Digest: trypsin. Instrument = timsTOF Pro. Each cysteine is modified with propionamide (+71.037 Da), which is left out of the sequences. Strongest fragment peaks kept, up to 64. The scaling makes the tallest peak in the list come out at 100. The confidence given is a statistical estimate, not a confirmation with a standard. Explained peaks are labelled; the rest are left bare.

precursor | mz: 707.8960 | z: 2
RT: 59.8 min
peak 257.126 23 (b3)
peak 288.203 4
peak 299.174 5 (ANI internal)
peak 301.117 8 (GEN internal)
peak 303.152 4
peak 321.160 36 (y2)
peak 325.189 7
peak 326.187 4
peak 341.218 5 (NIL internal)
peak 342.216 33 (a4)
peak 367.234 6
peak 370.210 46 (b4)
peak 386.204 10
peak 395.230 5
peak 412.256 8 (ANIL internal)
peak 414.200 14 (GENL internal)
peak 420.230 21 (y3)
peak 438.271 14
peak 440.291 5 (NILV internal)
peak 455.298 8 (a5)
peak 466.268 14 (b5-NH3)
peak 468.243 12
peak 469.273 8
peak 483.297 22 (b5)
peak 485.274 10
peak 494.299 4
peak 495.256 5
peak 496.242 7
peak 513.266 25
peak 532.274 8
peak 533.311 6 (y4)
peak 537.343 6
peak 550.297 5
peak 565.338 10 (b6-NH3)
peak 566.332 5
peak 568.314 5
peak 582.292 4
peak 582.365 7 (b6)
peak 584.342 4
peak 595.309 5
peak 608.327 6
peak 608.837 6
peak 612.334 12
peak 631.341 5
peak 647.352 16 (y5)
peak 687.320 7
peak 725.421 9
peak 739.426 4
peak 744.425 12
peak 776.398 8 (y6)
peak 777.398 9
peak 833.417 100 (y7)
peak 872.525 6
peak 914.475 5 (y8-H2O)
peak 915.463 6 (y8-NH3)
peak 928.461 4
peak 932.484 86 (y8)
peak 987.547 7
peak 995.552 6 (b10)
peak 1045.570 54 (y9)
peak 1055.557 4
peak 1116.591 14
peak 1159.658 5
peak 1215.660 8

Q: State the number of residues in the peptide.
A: 13 residues long.

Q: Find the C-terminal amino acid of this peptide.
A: K (lysine).

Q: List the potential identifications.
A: AANILVGENLVCK
Assignment confidence: very strong, 99%
Runners-up: none found

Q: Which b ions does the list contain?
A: b3, b4, b5, b6 and b10.